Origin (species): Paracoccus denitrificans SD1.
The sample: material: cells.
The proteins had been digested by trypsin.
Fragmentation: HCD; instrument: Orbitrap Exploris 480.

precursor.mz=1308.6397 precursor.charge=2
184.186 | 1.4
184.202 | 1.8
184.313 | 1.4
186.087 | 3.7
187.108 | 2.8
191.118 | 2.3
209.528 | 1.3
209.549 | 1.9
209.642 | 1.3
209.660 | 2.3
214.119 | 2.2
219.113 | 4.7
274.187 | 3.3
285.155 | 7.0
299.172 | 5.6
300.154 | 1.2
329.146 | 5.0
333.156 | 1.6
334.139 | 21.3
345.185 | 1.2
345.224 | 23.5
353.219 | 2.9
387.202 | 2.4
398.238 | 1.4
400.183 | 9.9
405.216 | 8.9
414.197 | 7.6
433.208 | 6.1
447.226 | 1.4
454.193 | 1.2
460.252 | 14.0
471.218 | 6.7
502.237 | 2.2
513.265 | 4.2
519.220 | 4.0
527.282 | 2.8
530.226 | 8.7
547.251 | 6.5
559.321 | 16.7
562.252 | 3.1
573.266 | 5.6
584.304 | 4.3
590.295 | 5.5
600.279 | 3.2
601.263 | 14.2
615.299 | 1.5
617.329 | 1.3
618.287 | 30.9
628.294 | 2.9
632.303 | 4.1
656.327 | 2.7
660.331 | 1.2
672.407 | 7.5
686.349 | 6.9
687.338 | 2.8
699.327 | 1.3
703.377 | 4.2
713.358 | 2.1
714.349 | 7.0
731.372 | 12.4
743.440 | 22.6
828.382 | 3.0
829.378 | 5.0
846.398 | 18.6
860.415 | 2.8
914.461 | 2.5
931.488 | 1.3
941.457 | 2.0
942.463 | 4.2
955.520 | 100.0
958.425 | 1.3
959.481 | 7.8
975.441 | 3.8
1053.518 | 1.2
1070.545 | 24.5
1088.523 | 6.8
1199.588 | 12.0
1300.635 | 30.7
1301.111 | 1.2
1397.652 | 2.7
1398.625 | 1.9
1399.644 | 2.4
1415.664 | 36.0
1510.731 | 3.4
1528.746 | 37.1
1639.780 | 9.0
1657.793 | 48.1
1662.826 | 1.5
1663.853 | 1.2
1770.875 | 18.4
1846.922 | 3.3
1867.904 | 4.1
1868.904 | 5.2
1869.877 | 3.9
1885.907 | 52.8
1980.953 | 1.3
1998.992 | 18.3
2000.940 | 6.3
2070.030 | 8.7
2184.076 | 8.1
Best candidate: FADVNAIDIELDTEDPDAIVDAVR
Posterior probability: 99%
Theoretical neutral mass: 2615.2603 Da
Precursor error: +1.8 ppm
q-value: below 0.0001
Protein match: Malate dehydrogenase (Oxaloacetate-decarboxylating) (NADP(+)), Phosphate acetyltransferase (Pden_0848, A1B0B6)
Taxon: Paracoccus denitrificans
Precursor neutral mass: 2615.265 Da
Assignments: 274.187 (y2); 345.224 (y3); 460.252 (y4); 559.321 (y5); 672.407 (y6); 743.440 (y7); 955.520 (y9); 1070.545 (y10); 1199.588 (y11); 1300.635 (y12); 1415.664 (y13); 1528.746 (y14); 1657.793 (y15); 1770.875 (y16); 1885.907 (y17); 1998.992 (y18); 2070.030 (y19); 2184.076 (y20); 219.113 (b2); 334.139 (b3); 433.208 (b4); 547.251 (b5); 618.287 (b6); 731.372 (b7); 846.398 (b8); 959.481 (b9); 1088.523 (b10); 1053.518 (y10-NH3); 1397.652 (y13-H2O); 1398.625 (y13-NH3); 699.327 (y13-H2O 2+); 1510.731 (y14-H2O); 1639.780 (y15-H2O); 1867.904 (y17-H2O); 530.226 (b5-NH3); 600.279 (b6-H2O); 601.263 (b6-NH3); 713.358 (b7-H2O); 714.349 (b7-NH3); 828.382 (b8-H2O); 829.378 (b8-NH3); 942.463 (b9-NH3); 191.118 (a2); 405.216 (a4); 590.295 (a6); 703.377 (a7); 931.488 (a9); 186.087 (int(NA)); 214.119 (int(VN)); 285.155 (int(VNA)); 299.172 (int(NAI)); 300.154 (int(AID)); 329.146 (int(DVN)); 398.238 (int(VNAI)); 400.183 (int(ADVN)); 414.197 (int(NAID)); 1868.904 (y17-H2O M+1)